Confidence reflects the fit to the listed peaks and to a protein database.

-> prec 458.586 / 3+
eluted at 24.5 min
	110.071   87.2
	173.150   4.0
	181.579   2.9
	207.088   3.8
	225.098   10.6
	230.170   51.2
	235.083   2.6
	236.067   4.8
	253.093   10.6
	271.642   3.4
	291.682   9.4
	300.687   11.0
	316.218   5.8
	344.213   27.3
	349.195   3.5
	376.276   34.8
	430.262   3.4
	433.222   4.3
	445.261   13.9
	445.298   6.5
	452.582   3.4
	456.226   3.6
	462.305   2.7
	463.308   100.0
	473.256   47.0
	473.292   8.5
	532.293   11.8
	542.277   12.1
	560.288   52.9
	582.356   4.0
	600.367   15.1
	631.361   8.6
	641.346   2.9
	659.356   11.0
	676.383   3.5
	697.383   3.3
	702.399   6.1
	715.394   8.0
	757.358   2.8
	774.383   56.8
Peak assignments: y1 +K[TMT6plex] 376.276 | y2 +S 463.308 | y3 +H 600.367 | y3^2+ 300.687 | y4 +D 715.394 | b1 +[TMT6plex]-N 344.213 | b2 +E 473.256 | b3 +S 560.288 | b4 +V 659.356 | b5 +D 774.383 | b6^2+ +H 456.226 | y2-H2O 445.298 | y3-H2O 582.356 | y3-H2O^2+ 291.682 | y4-H2O 697.383 | y4-H2O^2+ 349.195 | b3-H2O 542.277 | b4-H2O 641.346 | b5-NH3 757.358 | a1 316.218 | a2 445.261 | a3 532.293 | a4 631.361 | p-H2O^3+ 452.582 | internal HS-H2O 207.088 | internal HS 225.098 | internal DH 253.093 | Imm-H 110.071 | tag ion 230.170
Top candidate: [TMT6plex]-NESVDHSK[TMT6plex]
Estimated confidence: 99%
Elemental formula: C52[13C]8H98N14[15N]2O20
Theoretical neutral mass: 1372.7352 Da
Matched intensity: 93%
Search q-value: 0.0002
From protein: Uncharacterized protein (PF3D7_0717200, C0H4N2)
Order not fixed by the main ion series: none

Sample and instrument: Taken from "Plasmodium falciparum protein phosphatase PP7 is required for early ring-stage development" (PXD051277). This sample is of Plasmodium falciparum 3D7 origin. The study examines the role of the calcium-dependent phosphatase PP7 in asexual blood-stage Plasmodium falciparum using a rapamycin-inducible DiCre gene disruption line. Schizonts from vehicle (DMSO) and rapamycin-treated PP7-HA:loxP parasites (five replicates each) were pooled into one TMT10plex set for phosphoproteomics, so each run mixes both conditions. Experimental condition: strain: 3D7 DiCre PP7-HA:loxP; material: schizonts (saponin-lysed parasite pellet); medium: RPMI 1640 with Albumax II in human erythrocytes; extract: SMOAC phosphopeptide enrichment, basic reversed-phase fractionation; tmt channels: vehicle (DMSO) vs rapamycin-induced PP7 disruption, 5 each; fraction: fraction 4. The sample was digested using trypsin. The fragmentation method was HCD, and the measurements were made on Orbitrap Eclipse.